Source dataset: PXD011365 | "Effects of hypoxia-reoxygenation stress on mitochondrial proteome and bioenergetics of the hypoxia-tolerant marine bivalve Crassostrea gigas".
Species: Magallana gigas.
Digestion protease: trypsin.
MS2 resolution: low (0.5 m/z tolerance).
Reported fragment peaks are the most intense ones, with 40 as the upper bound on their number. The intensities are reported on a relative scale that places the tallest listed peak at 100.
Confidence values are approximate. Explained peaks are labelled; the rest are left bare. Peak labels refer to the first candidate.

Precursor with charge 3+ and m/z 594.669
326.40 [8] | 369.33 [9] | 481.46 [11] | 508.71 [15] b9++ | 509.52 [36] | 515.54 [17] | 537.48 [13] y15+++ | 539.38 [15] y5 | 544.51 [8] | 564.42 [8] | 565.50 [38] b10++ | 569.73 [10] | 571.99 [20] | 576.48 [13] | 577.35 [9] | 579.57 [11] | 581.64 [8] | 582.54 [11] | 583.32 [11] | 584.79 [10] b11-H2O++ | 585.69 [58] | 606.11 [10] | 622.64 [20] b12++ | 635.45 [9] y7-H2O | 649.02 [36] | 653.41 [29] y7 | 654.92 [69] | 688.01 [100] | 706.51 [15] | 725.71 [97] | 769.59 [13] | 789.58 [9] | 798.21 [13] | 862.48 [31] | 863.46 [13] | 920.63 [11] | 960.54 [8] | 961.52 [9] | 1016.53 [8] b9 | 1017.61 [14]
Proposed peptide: DGLKQDVFLIGGPGPLR, weak, 60%; or another sequence or form, weak, 40%
Precursor neutral mass: 1780.985 Da